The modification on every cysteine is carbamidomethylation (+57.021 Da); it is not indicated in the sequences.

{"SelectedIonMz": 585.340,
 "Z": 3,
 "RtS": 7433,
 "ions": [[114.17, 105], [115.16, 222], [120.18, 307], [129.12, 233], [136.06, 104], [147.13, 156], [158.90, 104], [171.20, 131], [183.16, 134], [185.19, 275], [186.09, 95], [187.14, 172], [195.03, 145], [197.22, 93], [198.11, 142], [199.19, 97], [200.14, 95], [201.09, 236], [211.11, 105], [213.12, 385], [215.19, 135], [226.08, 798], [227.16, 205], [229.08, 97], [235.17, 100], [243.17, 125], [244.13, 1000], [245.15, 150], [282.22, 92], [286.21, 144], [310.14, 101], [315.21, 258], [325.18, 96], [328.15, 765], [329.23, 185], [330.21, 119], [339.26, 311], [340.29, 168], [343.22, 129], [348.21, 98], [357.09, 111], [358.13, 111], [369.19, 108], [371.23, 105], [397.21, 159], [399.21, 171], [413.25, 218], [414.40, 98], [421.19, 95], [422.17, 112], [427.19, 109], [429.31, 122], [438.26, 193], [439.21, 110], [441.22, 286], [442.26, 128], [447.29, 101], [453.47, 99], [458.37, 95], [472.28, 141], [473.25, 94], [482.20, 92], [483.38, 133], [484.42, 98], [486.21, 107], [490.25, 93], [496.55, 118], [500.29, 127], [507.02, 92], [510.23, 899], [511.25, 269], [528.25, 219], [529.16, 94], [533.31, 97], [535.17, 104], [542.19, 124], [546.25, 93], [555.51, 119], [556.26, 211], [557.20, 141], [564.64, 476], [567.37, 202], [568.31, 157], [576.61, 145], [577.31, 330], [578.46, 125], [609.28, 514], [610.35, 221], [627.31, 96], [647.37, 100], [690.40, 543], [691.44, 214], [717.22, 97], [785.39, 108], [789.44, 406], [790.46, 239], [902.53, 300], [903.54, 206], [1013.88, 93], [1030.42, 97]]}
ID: [+42.0106]-VADLSVPQLVLSFVPK (85%)
Formula: C83H136N18O23
Theoretical neutral mass: 1753.0026 Da
Explained intensity: 51%
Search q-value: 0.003
Precursor neutral mass: 1752.998 Da
Order not shown by the fragments: V1-A2, P7-Q8
Ion assignments: immonium F = 120.18, y1-H2O = 129.12, y1 = 147.13, b2 = 213.12, y2-H2O = 226.08, y2 = 244.13, b3-H2O = 310.14, y3-H2O = 325.18, b3 = 328.15, y3 = 343.22, b4 = 441.22, y4-H2O = 472.28, b9++ = 483.38, y4 = 490.25, b5-H2O = 510.23, b5-H2O 13C = 511.25, b5 = 528.25, b5 13C = 529.16, y10++ = 564.64, y5 = 577.31, y5 13C = 578.46, b6-H2O = 609.28, b6-H2O 13C = 610.35, b6 = 627.31, y6 = 690.40, y6 13C = 691.44, y7 = 789.44, y7 13C = 790.46, y8 = 902.53, y8 13C = 903.54

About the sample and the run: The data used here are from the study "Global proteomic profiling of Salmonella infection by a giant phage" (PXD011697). Digest: trypsin. Instrument: Orbitrap Fusion Lumos. Fragment m/z values are accurate only to about 0.5.